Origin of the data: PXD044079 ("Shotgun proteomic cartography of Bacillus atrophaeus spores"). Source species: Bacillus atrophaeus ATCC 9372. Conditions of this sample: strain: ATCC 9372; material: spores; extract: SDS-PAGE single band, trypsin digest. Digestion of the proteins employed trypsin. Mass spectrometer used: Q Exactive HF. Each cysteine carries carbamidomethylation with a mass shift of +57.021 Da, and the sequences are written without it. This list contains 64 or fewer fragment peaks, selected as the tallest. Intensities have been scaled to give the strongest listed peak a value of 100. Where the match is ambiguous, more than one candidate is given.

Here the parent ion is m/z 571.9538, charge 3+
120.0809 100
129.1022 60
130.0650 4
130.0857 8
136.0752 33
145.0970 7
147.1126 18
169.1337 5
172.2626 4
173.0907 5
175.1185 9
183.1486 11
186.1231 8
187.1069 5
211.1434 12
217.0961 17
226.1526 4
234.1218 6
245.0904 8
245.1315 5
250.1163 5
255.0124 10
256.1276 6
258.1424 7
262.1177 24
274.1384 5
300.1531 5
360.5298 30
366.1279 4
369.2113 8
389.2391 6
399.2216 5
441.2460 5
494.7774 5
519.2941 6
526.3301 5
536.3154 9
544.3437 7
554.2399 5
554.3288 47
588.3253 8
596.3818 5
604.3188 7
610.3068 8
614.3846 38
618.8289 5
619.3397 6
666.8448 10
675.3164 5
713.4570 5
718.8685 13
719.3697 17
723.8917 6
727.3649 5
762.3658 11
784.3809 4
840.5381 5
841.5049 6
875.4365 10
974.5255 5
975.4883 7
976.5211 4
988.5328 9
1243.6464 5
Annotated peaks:
ion	m/z
y1+ +K	147.11
y3+ +IE	389.24
y5+ +PK	614.38
y6+ +V	713.46
y7+ +Q	841.50
y8++ +M[Oxidation]	494.78
b2+ +FN	262.12
b13++	784.38
y1-H2O+	129.10
y1-NH3+	130.09
y2-H2O+	258.14
y5-H2O+	596.38
b2-NH3+	245.09
a2+	234.12
YDS internal	366.13
F immonium	120.08
Y immonium	136.08
ID: FNYDSVM[Oxidation]QVPKIEK, probability 99%
Mods: oxidation on M7 | Chemical formula: C77H120N18O24S | Cleavages seen: 7 of 13 | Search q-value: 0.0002